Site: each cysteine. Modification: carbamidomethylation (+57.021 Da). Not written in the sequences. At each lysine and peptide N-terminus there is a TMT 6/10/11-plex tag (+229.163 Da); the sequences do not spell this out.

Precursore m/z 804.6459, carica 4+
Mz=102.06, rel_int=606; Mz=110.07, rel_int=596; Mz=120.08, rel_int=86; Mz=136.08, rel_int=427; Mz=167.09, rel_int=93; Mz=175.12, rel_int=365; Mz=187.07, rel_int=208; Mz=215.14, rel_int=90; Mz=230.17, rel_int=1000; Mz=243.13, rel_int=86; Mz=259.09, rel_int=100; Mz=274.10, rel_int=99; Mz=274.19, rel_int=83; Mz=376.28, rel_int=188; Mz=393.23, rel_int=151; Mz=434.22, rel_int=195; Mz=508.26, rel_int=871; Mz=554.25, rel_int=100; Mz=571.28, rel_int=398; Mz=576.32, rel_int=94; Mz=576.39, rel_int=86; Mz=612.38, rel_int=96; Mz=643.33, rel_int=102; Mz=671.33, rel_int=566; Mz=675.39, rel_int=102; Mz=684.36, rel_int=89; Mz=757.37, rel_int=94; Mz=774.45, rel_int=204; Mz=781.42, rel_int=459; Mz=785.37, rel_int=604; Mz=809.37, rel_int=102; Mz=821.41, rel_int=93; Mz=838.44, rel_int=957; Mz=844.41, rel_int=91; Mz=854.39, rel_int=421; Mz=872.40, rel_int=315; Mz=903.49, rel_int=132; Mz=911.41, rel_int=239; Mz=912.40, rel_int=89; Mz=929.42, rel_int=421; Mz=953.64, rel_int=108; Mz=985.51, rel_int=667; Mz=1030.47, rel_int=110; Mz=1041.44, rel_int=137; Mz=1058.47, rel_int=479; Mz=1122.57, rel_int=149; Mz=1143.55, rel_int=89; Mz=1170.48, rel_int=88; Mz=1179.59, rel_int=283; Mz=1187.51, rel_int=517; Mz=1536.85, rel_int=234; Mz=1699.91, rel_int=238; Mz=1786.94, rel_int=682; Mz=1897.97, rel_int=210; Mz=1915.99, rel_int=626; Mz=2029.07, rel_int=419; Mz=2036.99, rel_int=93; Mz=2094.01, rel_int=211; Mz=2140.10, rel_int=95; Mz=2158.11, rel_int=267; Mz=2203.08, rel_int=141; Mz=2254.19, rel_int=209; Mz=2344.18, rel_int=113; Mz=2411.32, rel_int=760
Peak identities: 175.12 y1+ +R; 274.19 y2+ +V; 434.22 y3+ +C; 571.28 y4+ +H; 684.36 y5+ +I; 781.42 y6+ +P; 838.44 y7+ +G; 985.51 y8+ +F; 1122.57 y9+ +H; 1179.59 y10+ +G; 1536.85 y11+ +K; 1699.91 y12+ +Y; 1786.94 y13+ +S; 1915.99 y14+ +E; 2029.07 y15+ +L; 2158.11 y16+ +E; 2344.18 y18+ +GE; 393.23 b1+ +Y; 508.26 b2+ +D; 671.33 b3+ +Y; 785.37 b4+ +N; 872.40 b5+ +S; 929.42 b6+ +G; 1058.47 b7+ +E; 1187.51 b8+ +E; 2036.99 b13+; 2094.01 b14+ +G; 554.25 y4-NH3+; 821.41 y7-NH3+; 1897.97 y14-H2O+; 2140.10 y16-H2O+; 854.39 b5-H2O+; 911.41 b6-H2O+; 912.40 b6-NH3+; 1041.44 b7-NH3+; 1170.48 b8-NH3+; 643.33 a3+; 757.37 a4+; 844.41 a5+; 1030.47 a7+; 187.07 int GE; 215.14 int EL-CO; 243.13 int EL; 259.09 int EE; 274.10 int SGE; 102.06 Imm-E; 110.07 Imm-H; 120.08 Imm-F; 136.08 Imm-Y; 230.17 tag ion
Top hit: YDYNSGEELESYKGHFGPIHCVR
Confidence in the match: confident
Close rivals: none
Mods: only the fixed ones; Molecular formula: C138[13C]8H213N35[15N]2O43S; Calculated mass: 3214.5548 Da; Backbone bonds with an ion: 22 of 22; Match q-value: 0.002; From protein: Serine-threonine kinase receptor-associated protein (STRAP, Q9Y3F4); Observed mass: 3214.554 Da; Order taken from the database: none

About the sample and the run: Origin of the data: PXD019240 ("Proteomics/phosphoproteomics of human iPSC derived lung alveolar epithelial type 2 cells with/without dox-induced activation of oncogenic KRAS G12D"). Sample from Homo sapiens. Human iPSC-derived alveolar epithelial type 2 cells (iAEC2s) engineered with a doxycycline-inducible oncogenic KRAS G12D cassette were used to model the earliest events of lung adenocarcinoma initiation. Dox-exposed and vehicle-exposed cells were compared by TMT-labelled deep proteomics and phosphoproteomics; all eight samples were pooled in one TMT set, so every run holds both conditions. Experimental condition: strain: iPSC line with NKX2-1 GFP and SFTPC tdTomato reporters; material: iPSC-derived alveolar epithelial type 2 cells; genotype: doxycycline-inducible KRAS G12D in AAVS1; extract: whole proteome; tmt mix: doxycycline vs vehicle. The sample was digested using trypsin. Acquired on Q Exactive HF-X. Multiply charged fragments may be listed at their singly charged m/z, since the data were charge-deconvoluted.